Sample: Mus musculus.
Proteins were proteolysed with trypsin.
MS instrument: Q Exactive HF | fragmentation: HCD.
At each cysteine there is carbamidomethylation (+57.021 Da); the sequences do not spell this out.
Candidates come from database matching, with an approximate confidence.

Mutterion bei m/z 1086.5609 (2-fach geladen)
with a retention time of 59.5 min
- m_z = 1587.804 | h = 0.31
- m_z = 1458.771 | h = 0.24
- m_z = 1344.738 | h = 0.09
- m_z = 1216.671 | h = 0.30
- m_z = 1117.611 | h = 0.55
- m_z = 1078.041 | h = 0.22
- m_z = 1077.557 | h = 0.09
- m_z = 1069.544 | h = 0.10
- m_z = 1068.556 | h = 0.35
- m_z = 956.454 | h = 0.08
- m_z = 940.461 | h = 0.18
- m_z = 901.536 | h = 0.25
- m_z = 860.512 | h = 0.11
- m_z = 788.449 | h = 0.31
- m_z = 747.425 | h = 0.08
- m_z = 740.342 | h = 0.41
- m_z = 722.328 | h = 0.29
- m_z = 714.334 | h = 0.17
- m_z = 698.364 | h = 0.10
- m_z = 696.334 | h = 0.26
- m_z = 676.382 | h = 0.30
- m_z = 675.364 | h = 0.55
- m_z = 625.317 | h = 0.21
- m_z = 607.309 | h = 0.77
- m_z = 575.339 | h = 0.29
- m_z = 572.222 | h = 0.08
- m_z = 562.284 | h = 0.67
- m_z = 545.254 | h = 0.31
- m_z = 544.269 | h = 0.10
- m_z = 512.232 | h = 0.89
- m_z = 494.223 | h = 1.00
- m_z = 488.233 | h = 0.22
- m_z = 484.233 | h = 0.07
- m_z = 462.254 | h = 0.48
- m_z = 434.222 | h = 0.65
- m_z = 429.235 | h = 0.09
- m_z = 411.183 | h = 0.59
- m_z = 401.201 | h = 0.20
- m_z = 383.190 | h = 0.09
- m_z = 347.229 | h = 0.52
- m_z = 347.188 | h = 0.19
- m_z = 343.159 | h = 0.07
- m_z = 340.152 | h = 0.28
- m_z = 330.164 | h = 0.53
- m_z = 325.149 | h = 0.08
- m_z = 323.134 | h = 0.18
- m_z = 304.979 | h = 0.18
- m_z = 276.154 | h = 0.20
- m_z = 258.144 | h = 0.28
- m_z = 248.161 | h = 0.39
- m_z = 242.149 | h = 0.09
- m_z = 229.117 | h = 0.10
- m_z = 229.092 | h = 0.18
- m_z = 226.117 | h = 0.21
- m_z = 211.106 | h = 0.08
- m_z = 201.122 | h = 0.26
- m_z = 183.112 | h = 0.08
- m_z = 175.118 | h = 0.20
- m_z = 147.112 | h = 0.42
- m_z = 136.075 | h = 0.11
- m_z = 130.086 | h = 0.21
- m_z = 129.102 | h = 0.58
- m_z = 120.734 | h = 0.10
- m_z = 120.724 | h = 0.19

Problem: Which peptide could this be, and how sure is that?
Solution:
* EVNNKENQVSELLIQSAEK 0.99

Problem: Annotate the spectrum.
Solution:
- 147.112: y1
- 276.154: y2
- 347.188: y3
- 434.222: y4
- 562.284: y5
- 675.364: y6
- 788.449: y7
- 901.536: y8
- 1117.611: y10
- 1216.671: y11
- 1344.738: y12
- 1458.771: y13
- 1587.804: y14
- 229.117: b2
- 343.159: b3
- 714.334: b6
- 129.102: y1-H2O
- 130.086: y1-NH3
- 258.144: y2-H2O
- 330.164: y3-NH3
- 544.269: y5-H2O
- 545.254: y5-NH3
- 211.106: b2-H2O
- 325.149: b3-H2O
- 696.334: b6-H2O
- 940.461: b17-NH3²⁺
- 201.122: a2
- 1077.557: parent-H2O²⁺
- 1078.041: parent-NH3²⁺
- 229.092: internal NN
- 242.149: internal IQ
- 429.235: internal VSEL

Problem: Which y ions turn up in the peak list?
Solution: y1, y2, y3, y4, y5, y6, y7, y8, y10, y11, y12, y13 and y14.